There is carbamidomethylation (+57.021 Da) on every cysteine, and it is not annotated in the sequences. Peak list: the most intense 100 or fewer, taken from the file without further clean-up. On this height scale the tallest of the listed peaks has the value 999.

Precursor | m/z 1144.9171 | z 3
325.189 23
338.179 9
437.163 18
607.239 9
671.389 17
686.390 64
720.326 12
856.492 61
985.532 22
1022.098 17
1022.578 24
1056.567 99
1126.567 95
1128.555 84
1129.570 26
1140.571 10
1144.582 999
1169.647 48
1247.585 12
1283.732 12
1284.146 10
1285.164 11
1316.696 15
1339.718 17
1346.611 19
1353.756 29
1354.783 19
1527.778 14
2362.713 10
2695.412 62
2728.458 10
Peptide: SAYDSTIETM[+15.9949]QFPQIHTIAIIAEGIPEALTR, fairly high, 90%
Modifications: oxidation on M10; Bonds covered: 9 of 30; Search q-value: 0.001; From protein: ATP-citrate synthase isoform X1 (aclya, A0AC58ILN4); Neutral mass: 3431.729 Da; Residues the ladder does not order: S1-D4, S5-I7, E8-F12, P13-I18, A19-I20, G24-I25, P26-R31
Labelled peaks:
y6+: 686.390
y8+: 856.492
y9+: 985.532
y10+: 1056.567
y11+: 1169.647
y13+: 1353.756
y19++: 1022.098
y24+: 2695.412
b4+: 437.163
y24-NH3++: 1339.718
b6-H2O+: 607.239
b7-H2O+: 720.326

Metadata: The sample originates from Danio rerio. Conditions of this sample: material: regenerating mandible tissue. Proteins were cut into peptides with trypsin. Source instrument: Q Exactive HF. Fragment peaks have been charge-reduced to 1+ wherever their charge could be determined.